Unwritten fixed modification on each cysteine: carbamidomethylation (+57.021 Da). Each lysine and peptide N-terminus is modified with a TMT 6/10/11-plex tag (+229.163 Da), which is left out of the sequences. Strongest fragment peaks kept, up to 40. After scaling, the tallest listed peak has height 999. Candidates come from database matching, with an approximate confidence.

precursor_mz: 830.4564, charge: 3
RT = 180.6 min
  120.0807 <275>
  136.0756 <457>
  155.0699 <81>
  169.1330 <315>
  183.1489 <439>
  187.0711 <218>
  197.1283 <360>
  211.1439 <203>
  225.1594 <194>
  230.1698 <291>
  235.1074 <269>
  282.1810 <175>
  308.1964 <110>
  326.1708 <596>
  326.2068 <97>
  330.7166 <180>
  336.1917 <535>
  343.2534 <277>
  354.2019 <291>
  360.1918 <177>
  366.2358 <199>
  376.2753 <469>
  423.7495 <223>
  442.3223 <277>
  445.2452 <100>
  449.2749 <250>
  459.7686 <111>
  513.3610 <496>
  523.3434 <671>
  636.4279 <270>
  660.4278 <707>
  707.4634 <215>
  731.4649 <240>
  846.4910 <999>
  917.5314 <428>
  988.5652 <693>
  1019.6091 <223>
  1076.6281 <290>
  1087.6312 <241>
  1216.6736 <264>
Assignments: b1 at 343.2534, b2 at 442.3223, b3 at 513.3610, b4 at 660.4278, b5 at 731.4649, b6 at 846.4910, b7 at 917.5314, b8 at 988.5652, b9 at 1087.6312, b10 at 1216.6736, int. PV-CO at 169.1330, int. PI-CO at 183.1489, int. AD at 187.0711, int. PV at 197.1283, int. PI at 211.1439, int. YA at 235.1074, int. PIA at 282.1810, int. VEP at 326.1708, int. PVY at 360.1918, F immonium at 120.0807, Y immonium at 136.0756, whole tag at 230.1698
Putative IDs:
#1 IVAFADAAVEPIDFPIAPVYAA	90%
Molecular formula: C117[13C]4H182N23[15N]O32
Monoisotopic mass: 2488.3457 Da
Error: +0.7 ppm
Share of listed intensity explained: 65%
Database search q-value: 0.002
Protein: Acetyl-CoA acetyltransferase, mitochondrial (ACAT1, P24752)
Residues: 312-333
Protein's organism: Homo sapiens
Residues the ladder does not order: P11-A22

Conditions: The specimen is from Homo sapiens. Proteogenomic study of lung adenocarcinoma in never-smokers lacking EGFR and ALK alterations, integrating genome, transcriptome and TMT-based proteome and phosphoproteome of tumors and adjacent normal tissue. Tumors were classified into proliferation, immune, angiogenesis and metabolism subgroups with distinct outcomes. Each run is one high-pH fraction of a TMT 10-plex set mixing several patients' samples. Recorded for this sample: material: lung tissue; clinical group: never-smoker lung adenocarcinoma without EGFR or ALK alteration; extract: tryptic peptides, high-pH reversed-phase fraction, global proteome; fraction: 3. Protease for the digest: trypsin. MS instrument: Q Exactive | fragmentation: HCD.